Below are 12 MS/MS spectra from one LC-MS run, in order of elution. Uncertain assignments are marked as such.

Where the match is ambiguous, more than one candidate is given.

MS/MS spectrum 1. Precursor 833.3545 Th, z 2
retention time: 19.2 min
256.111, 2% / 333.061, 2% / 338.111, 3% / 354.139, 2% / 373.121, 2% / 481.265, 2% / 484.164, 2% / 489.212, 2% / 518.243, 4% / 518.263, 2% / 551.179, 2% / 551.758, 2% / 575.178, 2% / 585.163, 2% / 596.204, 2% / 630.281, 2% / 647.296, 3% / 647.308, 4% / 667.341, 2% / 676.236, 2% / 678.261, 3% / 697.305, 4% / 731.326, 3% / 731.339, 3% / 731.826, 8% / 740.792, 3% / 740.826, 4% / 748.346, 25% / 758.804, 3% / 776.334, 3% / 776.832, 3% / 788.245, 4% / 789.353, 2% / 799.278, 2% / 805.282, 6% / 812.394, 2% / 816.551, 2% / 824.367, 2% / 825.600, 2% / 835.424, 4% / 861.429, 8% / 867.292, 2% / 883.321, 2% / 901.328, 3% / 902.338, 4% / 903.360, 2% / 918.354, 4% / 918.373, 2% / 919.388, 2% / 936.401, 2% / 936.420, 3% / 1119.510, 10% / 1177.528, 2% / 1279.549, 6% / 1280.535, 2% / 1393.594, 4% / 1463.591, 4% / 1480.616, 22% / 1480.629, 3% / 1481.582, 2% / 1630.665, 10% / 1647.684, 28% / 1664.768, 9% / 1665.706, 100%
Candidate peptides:
* NASNC(cam)EEITENQQ(deam)K [possible]
* NASNC(cam)EEITENQ(deam)QK [unlikely]
* NASNC(cam)EEITEN(deam)QQK [unlikely]
The peaks do not settle the modification site.
From protein: Thiol-activated cytolysin (D1631_06400, A0A3M7L8Z7)
Location: 63-76
Annotation, taking the likeliest candidate: 518.26 (y4), 551.76 (y9-NH3(2+)), 630.28 (y5-NH3), 647.30 (y5), 676.24 (b6), 697.31 (y11(2+)), 731.33 (y6-NH3), 740.83 (y12(2+)), 748.35 (y6), 776.33 (y13(2+)), 776.83 (y13(2+) M+1), 788.25 (b7-NH3), 805.28 (b7), 861.43 (y7), 901.33 (b8-NH3), 918.35 (b8), 1119.51 (y9), 1279.55 (y10), 1393.59 (y11), 1463.59 (y12-NH3), 1480.62 (y12), 1665.71 (parent)

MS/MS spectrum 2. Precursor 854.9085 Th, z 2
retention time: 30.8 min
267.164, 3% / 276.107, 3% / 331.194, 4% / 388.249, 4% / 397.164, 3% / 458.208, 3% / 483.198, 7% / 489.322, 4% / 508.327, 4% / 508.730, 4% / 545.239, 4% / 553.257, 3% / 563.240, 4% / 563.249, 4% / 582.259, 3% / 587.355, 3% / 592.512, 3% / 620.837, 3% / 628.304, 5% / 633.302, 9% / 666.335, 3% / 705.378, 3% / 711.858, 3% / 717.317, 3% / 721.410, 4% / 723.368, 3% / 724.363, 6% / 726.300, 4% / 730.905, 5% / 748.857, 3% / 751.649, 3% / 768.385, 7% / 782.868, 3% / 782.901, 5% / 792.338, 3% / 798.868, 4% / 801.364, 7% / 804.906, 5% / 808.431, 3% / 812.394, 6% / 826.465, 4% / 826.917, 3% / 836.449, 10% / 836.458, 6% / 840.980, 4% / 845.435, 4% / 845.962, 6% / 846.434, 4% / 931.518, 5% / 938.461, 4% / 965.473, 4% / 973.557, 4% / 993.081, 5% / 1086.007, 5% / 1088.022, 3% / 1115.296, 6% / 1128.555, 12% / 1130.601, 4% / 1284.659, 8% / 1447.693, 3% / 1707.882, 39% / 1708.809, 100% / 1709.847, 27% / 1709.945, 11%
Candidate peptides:
* SSSYGVYEN(deam)GKFIEK [possible]
Annotation: 563.25 (b6-H2O), 721.41 (y6), 724.36 (y12(2+)), 726.30 (b7-H2O), 836.45 (y7), 1128.56 (y9), 1284.66 (y11), 1447.69 (y12), 1708.81 (parent)

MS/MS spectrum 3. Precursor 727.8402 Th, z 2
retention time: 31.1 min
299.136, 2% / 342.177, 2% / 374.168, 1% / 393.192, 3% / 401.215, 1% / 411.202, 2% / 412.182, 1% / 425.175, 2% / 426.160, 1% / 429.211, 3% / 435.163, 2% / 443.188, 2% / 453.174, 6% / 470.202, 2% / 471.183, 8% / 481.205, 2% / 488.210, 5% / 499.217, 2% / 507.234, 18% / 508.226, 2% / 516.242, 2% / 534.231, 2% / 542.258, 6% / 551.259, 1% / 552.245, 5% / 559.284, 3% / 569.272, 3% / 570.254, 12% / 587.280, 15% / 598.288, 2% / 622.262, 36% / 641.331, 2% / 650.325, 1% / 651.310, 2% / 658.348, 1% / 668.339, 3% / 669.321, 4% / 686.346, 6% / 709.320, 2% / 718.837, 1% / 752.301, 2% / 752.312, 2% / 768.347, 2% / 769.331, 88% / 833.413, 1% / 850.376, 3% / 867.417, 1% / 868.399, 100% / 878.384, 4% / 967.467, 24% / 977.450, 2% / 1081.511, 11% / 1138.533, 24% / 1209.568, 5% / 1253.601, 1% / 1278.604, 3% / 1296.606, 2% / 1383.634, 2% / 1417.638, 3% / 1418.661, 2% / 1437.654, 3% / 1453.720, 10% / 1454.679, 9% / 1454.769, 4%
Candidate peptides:
* ASSAGNVVFN(deam)NSMR [probable]
* ASSAGNVVFNN(deam)SMR [unlikely]
The peaks do not settle the modification site.
Elemental formula: C59H95N19O22S
Bonds covered: 11 of 13
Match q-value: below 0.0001
Annotation, taking the likeliest candidate: 299.14 (b4-H2O), 342.18 (internal AGNV), 374.17 (b5), 393.19 (y3), 470.20 (b6-H2O), 471.18 (b6-NH3), 488.21 (b6), 507.23 (y4), 559.28 (a7), 569.27 (b7-H2O), 570.25 (b7-NH3), 587.28 (b7), 622.26 (y5), 658.35 (a8), 668.34 (b8-H2O), 669.32 (b8-NH3), 686.35 (b8), 718.84 (parent-H2O(2+)), 752.30 (y6-NH3), 769.33 (y6), 833.41 (b9), 868.40 (y7), 967.47 (y8), 1081.51 (y9), 1138.53 (y10), 1209.57 (y11), 1296.61 (y12), 1383.63 (y13), 1454.68 (parent)

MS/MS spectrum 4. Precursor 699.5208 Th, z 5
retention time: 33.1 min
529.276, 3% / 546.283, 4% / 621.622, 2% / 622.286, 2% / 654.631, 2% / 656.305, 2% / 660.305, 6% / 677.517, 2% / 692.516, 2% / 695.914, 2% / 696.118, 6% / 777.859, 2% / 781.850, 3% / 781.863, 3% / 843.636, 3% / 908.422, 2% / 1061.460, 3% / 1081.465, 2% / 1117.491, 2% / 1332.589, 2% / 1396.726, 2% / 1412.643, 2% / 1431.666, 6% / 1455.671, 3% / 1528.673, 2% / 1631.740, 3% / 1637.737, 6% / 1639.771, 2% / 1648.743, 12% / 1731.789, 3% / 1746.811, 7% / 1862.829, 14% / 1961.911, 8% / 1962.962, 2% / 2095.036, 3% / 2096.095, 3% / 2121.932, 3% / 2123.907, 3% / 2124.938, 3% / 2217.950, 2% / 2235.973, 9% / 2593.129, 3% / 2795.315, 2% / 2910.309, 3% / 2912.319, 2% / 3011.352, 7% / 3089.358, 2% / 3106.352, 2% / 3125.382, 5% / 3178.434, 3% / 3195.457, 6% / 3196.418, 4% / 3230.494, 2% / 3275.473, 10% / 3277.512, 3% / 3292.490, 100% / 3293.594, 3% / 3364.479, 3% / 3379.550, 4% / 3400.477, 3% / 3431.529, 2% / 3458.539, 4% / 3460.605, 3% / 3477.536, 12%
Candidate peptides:
* NSPANTSTKDLENC(cam)VDVSEHQ(deam)EKTFDHFSR [likely]
Annotation: 546.28 (y4), 621.62 (y15(3+)), 654.63 (y16(3+)), 695.91 (parent-H2O(5+)), 696.12 (parent-NH3(5+)), 1061.46 (y17(2+)), 1631.74 (b15), 1637.74 (y28-H2O(2+)), 1648.74 (y13), 1862.83 (y15), 1961.91 (y16), 2121.93 (y17), 2217.95 (y18-H2O), 2235.97 (y18), 2593.13 (y21), 3106.35 (y26-H2O), 3178.43 (y27-NH3), 3195.46 (y27), 3275.47 (y28-NH3), 3292.49 (y28), 3379.55 (y29)

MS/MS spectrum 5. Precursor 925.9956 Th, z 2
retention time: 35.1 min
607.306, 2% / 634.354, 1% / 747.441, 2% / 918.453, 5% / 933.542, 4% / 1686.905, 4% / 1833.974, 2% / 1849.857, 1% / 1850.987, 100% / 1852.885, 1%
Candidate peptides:
* KGVSYVLSVPVN(deam)NTSGTK [possible]
Annotation: 607.31 (y6), 634.35 (b6), 747.44 (b7), 918.45 (y9), 933.54 (b9), 1850.99 (parent)

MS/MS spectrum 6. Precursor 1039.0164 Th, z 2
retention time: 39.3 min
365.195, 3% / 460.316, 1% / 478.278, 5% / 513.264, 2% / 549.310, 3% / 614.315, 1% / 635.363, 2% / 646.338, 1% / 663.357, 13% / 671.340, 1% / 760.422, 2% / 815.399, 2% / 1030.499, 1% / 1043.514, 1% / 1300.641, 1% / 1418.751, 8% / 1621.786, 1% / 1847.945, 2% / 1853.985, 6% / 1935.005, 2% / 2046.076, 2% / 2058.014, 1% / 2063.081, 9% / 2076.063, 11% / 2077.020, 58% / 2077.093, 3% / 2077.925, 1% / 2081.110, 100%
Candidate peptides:
* NN(deam)GLLTYDEIKGSPYYTK [likely]
* N(deam)NGLLTYDEIKGSPYYTK [unlikely]
The peaks do not settle the modification site.
Annotation, taking the likeliest candidate: 513.26 (b5), 614.32 (b6), 671.34 (y5), 815.40 (y7), 1030.50 (parent-NH3(2+)), 1300.64 (y11), 1847.95 (y16), 2077.02 (parent)

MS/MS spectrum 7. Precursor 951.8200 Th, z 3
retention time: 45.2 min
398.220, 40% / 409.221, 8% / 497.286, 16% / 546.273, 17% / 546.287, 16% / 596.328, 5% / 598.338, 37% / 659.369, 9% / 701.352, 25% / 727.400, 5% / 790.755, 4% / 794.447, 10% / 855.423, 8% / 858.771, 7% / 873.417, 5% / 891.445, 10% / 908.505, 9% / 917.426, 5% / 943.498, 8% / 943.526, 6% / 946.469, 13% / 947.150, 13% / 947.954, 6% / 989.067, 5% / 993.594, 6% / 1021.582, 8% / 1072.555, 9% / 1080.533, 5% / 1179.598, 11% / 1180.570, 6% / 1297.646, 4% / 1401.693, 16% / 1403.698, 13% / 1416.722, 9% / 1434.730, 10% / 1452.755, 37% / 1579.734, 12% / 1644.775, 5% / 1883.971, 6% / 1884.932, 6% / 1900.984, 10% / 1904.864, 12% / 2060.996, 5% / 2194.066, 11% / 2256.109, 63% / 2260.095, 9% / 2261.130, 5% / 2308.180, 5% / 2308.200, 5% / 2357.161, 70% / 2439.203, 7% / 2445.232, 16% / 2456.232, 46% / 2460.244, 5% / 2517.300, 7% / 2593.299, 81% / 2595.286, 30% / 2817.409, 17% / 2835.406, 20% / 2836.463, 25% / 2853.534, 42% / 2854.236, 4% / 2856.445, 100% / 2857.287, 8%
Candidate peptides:
* FIHVTPVNLSTNQ(deam)PTMQ(deam)GNIIHAYR [likely]
* FIHVTPVNLSTN(deam)QPTMQ(deam)GNIIHAYR [unlikely]
* FIHVTPVNLSTNQ(deam)PTMQGN(deam)IIHAYR [unlikely]
The peaks do not settle the modification site.
From protein: T9SS C-terminal target domain-containing protein (D1632_03715, A0A3M7LG42)
Location: 67-91
Annotation, taking the likeliest candidate: 398.22 (b3), 409.22 (y3), 497.29 (b4), 546.27 (y4), 596.33 (b11-H2O(2+)), 598.34 (b5), 659.37 (y5), 701.35 (y12(2+)), 794.45 (b7), 873.42 (y15(2+)), 891.45 (b16(2+)), 908.51 (b8), 943.50 (y8), 993.59 (a9), 1021.58 (b9), 1072.56 (y9), 1401.69 (y12), 1434.73 (b13-H2O), 1452.76 (b13), 1644.78 (y14), 2256.11 (y20), 2308.18 (b21), 2357.16 (y21), 2439.20 (y22-NH3), 2445.23 (b22), 2456.23 (y22), 2593.30 (y23)

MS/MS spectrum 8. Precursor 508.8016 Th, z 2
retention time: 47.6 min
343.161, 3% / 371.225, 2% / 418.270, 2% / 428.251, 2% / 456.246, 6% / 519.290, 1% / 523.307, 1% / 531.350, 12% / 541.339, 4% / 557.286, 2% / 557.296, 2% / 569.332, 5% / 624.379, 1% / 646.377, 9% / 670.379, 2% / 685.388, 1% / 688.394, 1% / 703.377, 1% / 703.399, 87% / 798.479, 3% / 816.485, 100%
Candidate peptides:
* EKIN(deam)LAVTK [likely]
Annotation: 371.23 (b3), 418.27 (y4), 531.35 (y5), 646.38 (y6), 670.38 (b6)

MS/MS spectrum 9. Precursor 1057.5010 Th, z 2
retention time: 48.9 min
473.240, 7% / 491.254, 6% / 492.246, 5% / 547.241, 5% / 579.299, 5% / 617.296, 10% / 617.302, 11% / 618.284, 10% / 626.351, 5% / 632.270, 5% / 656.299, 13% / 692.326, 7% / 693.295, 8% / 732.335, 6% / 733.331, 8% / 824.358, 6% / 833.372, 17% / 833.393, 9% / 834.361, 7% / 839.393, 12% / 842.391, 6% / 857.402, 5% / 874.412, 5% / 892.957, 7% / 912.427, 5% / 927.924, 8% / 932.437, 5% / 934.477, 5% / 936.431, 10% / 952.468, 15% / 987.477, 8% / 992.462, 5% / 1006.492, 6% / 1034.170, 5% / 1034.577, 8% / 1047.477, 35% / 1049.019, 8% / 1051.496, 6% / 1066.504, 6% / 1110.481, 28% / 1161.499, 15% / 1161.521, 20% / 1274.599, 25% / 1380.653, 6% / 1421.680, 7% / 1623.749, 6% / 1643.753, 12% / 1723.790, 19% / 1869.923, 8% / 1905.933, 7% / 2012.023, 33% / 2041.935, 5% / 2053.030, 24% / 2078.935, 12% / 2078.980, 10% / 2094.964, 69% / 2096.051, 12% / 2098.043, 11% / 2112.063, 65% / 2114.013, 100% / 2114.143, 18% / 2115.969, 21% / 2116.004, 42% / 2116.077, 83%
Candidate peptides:
* ELFTSNFINDVTN(deam)NQNNK picked at isotope +1 [probable]
Elemental formula: C90H137N25O34
Bonds covered: 11 of 17
From protein: T9SS C-terminal target domain-containing protein (D1632_09960, A0A3M7LEH2)
Location: 300-317
Annotation: 473.24 (b4-H2O), 491.25 (b4), 617.30 (y5), 692.33 (b6), 732.34 (y6), 733.33 (y6 M+1), 833.37 (y7), 839.39 (b7), 932.44 (y8), 934.48 (b8-H2O), 952.47 (b8), 992.46 (y17(2+)), 1047.48 (y9), 1066.50 (b9), 1161.52 (y10), 1274.60 (y11), 1421.68 (y12), 1723.79 (y15)

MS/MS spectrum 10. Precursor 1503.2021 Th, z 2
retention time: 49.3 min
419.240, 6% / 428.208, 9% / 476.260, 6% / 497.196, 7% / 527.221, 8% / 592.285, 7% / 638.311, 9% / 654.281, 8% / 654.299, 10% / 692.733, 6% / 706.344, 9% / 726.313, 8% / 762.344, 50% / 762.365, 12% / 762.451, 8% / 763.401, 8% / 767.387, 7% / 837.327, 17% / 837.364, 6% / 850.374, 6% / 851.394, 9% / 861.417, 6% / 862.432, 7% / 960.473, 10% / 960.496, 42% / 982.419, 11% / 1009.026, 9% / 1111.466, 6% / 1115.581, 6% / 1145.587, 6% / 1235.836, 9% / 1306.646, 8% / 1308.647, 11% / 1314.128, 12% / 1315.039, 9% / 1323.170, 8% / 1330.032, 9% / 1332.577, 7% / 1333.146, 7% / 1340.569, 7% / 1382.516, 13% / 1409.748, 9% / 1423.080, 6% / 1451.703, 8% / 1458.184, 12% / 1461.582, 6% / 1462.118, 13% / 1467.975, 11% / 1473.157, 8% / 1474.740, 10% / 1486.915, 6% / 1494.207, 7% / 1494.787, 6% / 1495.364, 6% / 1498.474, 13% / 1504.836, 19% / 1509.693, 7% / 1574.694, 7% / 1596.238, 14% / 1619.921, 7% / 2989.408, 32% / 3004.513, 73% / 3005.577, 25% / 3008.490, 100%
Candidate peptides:
* DNNPNVAQ(deam)QETQYAEQTIVVGNDGPFR [unlikely]
* DNNPNVAQQ(deam)ETQYAEQTIVVGNDGPFR [unlikely]
* DN(deam)NPNVAQQETQYAEQTIVVGNDGPFR [unlikely]
* DNNPN(deam)VAQQETQYAEQTIVVGNDGPFR [unlikely]
The peaks do not settle the modification site.
Annotation, taking the likeliest candidate: 419.24 (y3), 476.26 (y4), 654.28 (b6), 762.34 (y7), 837.33 (b8-NH3), 861.42 (y8), 960.50 (y9), 982.42 (b9), 1111.47 (b10), 1340.57 (b12), 1494.21 (parent-H2O(2+))

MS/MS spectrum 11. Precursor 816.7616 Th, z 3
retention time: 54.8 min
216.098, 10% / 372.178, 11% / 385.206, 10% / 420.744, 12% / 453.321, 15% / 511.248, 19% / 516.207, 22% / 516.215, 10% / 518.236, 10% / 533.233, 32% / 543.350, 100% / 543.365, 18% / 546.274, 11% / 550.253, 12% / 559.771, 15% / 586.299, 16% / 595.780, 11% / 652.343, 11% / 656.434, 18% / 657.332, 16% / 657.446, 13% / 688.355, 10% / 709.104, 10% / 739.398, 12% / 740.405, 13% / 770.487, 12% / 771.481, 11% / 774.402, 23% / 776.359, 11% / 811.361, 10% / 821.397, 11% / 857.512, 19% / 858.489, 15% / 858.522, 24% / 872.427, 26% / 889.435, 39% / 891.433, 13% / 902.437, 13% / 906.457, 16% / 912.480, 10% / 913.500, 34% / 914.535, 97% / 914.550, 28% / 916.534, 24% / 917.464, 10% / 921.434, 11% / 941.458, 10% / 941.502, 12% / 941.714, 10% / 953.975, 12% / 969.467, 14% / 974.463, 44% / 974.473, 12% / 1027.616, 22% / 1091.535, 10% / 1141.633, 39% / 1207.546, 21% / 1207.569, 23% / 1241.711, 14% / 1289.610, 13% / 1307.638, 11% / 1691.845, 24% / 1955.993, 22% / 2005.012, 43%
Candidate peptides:
* TNPGYPIEYTAVN(deam)IGSNLPVTVK [likely]
Annotation: 216.10 (b2), 385.21 (internal VN(deam)IG), 420.74 (y8-NH3(2+)), 516.21 (b5-NH3), 533.23 (b5), 543.35 (y5), 656.43 (y6), 770.49 (y7), 857.51 (y8), 872.43 (b8), 914.54 (y9), 1027.62 (y10), 1207.57 (b11), 1241.71 (y12), 1289.61 (b12-NH3)

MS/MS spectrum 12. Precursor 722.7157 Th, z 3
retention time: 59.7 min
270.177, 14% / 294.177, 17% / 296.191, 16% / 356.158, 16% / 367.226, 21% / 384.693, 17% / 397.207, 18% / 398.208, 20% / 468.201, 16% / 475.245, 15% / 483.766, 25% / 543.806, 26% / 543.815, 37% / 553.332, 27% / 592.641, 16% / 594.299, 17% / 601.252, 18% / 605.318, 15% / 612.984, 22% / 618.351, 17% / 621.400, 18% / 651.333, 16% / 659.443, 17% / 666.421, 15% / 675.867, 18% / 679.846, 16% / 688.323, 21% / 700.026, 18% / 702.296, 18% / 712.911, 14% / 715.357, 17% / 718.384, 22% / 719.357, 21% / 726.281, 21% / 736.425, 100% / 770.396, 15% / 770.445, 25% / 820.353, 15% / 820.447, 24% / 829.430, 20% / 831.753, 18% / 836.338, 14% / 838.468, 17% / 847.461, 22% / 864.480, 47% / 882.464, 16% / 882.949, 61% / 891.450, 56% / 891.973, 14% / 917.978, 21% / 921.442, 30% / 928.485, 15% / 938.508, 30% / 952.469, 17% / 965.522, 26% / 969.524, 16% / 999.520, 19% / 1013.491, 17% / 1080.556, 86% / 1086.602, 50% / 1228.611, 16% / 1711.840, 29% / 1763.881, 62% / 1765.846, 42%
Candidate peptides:
* LVTAPLAN(deam)GTFN(deam)TQDLTLFK [likely]
Annotation: 294.18 (y2), 296.19 (b3-H2O), 397.21 (internal PLAN(deam)), 605.32 (y10-H2O(2+)), 621.40 (y5), 666.42 (b7), 736.43 (y6), 820.45 (b9-H2O), 838.47 (b9), 847.46 (y7-NH3), 864.48 (y7), 882.95 (y16-NH3(2+)), 891.45 (y16(2+)), 917.98 (y17-H2O(2+)), 965.52 (y8), 1080.56 (y9), 1086.60 (b11), 1763.88 (y16-H2O)

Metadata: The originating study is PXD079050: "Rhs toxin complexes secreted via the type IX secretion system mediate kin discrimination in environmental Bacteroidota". The sample was prepared from Chryseobacterium nematophagum. Sample conditions: material: culture supernatant (secreted proteins); genotype: wild type; time: overnight culture; extract: TCA precipitation. The enzyme used for digestion was trypsin. Instrument for these spectra: timsTOF HT.